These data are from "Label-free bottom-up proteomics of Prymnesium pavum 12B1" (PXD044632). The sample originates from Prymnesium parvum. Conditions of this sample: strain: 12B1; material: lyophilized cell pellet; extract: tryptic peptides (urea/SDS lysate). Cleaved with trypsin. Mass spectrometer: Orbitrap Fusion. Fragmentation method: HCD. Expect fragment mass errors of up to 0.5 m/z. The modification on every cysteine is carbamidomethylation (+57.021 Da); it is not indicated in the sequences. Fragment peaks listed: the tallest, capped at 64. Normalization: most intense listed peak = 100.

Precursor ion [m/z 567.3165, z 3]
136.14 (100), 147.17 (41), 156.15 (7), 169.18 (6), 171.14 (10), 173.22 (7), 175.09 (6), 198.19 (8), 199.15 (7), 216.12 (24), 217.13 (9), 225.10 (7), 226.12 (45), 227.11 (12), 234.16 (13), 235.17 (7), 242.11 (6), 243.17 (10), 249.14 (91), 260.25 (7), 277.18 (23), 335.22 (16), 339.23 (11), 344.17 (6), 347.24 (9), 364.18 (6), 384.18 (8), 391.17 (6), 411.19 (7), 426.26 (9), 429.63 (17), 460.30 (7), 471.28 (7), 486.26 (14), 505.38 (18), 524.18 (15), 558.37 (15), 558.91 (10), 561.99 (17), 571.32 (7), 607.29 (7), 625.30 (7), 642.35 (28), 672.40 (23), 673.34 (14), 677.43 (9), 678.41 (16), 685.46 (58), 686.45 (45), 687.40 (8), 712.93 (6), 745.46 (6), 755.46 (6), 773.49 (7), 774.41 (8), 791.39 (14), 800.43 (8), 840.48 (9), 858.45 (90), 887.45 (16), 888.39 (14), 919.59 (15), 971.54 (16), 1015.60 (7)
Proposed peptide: RLNSSNTNKPQLSIK [very strong]
PTMs: none; Theoretical neutral mass: 1698.9377 Da; Explained intensity: 22%; Cleavages seen: 11 of 14; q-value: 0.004; Taxon: Prymnesium parvum; Order not fixed by the main ion series: R1-N3, P10-Q11
Marked peaks:
y1+ 147.17
y2-NH3+ 243.17
y2+ 260.25
b9+++ 339.23
y3+ 347.24
b3+ 384.18
y4+ 460.30
b4+ 471.28
b5+ 558.37
b6+ 672.40
b12++ 677.43
y6+ 685.46
b7-H2O+ 755.46
b7+ 773.49
b8+ 887.45
b9+ 1015.60